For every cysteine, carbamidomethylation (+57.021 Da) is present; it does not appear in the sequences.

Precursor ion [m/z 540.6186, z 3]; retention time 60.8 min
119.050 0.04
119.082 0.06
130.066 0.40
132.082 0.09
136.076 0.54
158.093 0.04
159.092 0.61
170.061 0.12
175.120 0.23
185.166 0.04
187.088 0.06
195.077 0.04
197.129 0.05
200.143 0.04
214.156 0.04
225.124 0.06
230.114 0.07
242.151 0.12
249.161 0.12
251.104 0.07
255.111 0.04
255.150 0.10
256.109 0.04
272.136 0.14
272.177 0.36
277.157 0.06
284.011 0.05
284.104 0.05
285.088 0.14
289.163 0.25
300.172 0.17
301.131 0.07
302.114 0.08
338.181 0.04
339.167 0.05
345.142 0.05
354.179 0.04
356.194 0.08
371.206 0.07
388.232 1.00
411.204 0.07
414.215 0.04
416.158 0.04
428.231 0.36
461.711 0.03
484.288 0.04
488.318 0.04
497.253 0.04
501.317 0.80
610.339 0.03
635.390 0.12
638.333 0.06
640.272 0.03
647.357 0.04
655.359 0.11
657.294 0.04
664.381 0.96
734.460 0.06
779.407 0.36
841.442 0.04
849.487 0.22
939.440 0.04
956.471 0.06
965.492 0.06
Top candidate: WIQLNWDYLVNR, 0.99
PTMs: none; Theoretical neutral mass: 1618.8256 Da; Error: +5.2 ppm; Bond coverage: 9 of 11; Taxon: Homo sapiens
Ions assigned: 136.076 -> imm Y | 158.093 -> y1-NH3 | 159.092 -> imm W | 175.120 -> y1 | 214.156 -> internal-IQ-CO | 242.151 -> internal-IQ | 249.161 -> internal-YL-CO | 272.136 -> y2-NH3 | 272.177 -> a2 | 277.157 -> internal-YL | 289.163 -> y2 | 300.172 -> b2 | 301.131 -> internal-NW | 302.114 -> internal-WD | 356.194 -> internal-QLN | 371.206 -> y3-NH3 | 388.232 -> y3 | 411.204 -> b3-NH3 | 414.215 -> internal-LNW | 416.158 -> internal-NWD | 428.231 -> b3 | 484.288 -> y4-NH3 | 501.317 -> y4 | 638.333 -> b5-NH3 | 647.357 -> y5-NH3 | 655.359 -> b5 | 664.381 -> y5 | 779.407 -> y6 | 841.442 -> b6 | 939.440 -> b7-NH3 | 956.471 -> b7 | 965.492 -> y7

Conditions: Organism(s): Homo sapiens. Fragmentation method: HCD.